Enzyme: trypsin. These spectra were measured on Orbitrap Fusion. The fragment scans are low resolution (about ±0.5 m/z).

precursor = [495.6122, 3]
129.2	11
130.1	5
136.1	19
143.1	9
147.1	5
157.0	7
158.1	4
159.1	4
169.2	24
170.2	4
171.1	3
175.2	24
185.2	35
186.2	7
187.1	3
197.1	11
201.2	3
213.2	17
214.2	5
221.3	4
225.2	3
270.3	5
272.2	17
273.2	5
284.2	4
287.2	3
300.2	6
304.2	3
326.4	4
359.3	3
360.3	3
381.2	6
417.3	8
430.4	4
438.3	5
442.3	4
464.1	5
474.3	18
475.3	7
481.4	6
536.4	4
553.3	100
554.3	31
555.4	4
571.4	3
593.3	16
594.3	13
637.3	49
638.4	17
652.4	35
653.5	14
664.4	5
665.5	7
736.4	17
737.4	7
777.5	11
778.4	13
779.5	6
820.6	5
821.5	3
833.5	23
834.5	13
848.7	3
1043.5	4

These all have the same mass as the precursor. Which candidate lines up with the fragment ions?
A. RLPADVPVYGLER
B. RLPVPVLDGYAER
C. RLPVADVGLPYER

Answer: A

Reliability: 99%
Matched peaks:
a1	129.2
imm(Y)	136.1
y1	175.2
b2	270.3
y2-NH3	287.2
y2	304.2
b4	438.3
y4	474.3
y4 isotope	475.3
b5-NH3	536.4
b5	553.3
b5 isotope	554.3
y5	637.3
y5 isotope	638.4
b6	652.4
b6 isotope	653.5
y6	736.4
y6 isotope	737.4
y7	833.5
y7 isotope	834.5
b8	848.7